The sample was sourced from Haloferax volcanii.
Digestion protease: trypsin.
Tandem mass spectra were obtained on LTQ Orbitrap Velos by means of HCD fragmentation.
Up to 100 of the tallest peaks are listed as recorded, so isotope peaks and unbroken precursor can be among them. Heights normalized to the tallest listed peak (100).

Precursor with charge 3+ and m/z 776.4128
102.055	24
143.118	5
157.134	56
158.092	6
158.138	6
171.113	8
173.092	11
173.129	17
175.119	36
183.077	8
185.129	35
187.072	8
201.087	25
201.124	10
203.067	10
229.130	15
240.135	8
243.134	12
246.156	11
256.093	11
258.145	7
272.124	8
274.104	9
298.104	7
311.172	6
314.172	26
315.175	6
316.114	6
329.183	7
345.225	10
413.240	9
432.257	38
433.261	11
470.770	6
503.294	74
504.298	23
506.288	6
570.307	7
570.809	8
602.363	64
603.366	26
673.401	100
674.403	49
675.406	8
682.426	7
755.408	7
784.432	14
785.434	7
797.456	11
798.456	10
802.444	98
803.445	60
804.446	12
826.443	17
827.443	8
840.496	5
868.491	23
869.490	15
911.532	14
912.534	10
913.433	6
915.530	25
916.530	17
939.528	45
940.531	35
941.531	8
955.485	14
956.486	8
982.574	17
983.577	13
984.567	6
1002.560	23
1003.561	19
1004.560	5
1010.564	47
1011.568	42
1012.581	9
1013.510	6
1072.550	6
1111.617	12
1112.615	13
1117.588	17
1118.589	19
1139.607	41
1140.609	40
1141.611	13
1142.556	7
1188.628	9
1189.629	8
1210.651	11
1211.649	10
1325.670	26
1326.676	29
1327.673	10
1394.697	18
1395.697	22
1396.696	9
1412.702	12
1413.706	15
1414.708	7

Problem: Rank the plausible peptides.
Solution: ALEVLRDAAAEADSLEAVASVAR
Chance of being right: 0.99
Next best: nothing close

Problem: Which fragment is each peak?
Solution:
m/z 102.055: Imm-E
m/z 143.118: internal AV-28
m/z 157.134: a2
m/z 158.092: y1-17
m/z 158.138: a2+i
m/z 171.113: internal AV
m/z 173.092: internal AE-28
m/z 173.129: internal SL-28
m/z 175.119: y1
m/z 183.077: internal AE-18
m/z 185.129: b2
m/z 187.072: internal DA
m/z 201.087: internal AE
m/z 201.124: internal SL
m/z 203.067: internal DS
m/z 229.130: y2-17
m/z 240.135: internal VAS-18
m/z 243.134: internal LE
m/z 246.156: y2
m/z 256.093: internal ADS-18
m/z 258.145: internal VAS
m/z 272.124: internal AAE
m/z 274.104: internal ADS
m/z 298.104: internal EAD-18
m/z 314.172: b3
m/z 315.175: b3+i
m/z 316.114: internal EAD
m/z 329.183: internal AVAS
m/z 345.225: y3
m/z 413.240: b4
m/z 432.257: y4
m/z 433.261: y4+i
m/z 503.294: y5
m/z 504.298: y5+i
m/z 570.307: b11(2+)
m/z 570.809: b11(2+)+i
m/z 602.363: y6
m/z 603.366: y6+i
m/z 673.401: y7
m/z 674.403: y7+i
m/z 675.406: y7+2i
m/z 682.426: b6
m/z 784.432: y8-18
m/z 785.434: y8-18+i
m/z 797.456: b7
m/z 798.456: b7+i
m/z 802.444: y8
m/z 803.445: y8+i
m/z 804.446: y8+2i
m/z 840.496: a8
m/z 868.491: b8
m/z 869.490: b8+i
m/z 911.532: a9
m/z 912.534: a9+i
m/z 915.530: y9
m/z 916.530: y9+i
m/z 939.528: b9
m/z 940.531: b9+i
m/z 941.531: b9+2i
m/z 982.574: a10
m/z 983.577: a10+i
m/z 1002.560: y10
m/z 1003.561: y10+i
m/z 1004.560: y10+2i
m/z 1010.564: b10
m/z 1011.568: b10+i
m/z 1111.617: a11
m/z 1112.615: a11+i
m/z 1117.588: y11
m/z 1118.589: y11+i
m/z 1139.607: b11
m/z 1140.609: b11+i
m/z 1141.611: b11+2i
m/z 1188.628: y12
m/z 1189.629: y12+i
m/z 1210.651: b12
m/z 1211.649: b12+i
m/z 1325.670: b13
m/z 1326.676: b13+i
m/z 1327.673: b13+2i
m/z 1394.697: b14-18
m/z 1395.697: b14-18+i
m/z 1396.696: b14-18+2i
m/z 1412.702: b14
m/z 1413.706: b14+i
m/z 1414.708: b14+2i

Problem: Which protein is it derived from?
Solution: NUDIX domain-containing protein (JK351_12485, A0A8T5C3S2), residues 151 to 173 (shared; other genes: 3).

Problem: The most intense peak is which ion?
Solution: m/z 673.401 represents y7, namely the last 7 residues (AVASVAR), charge 1+.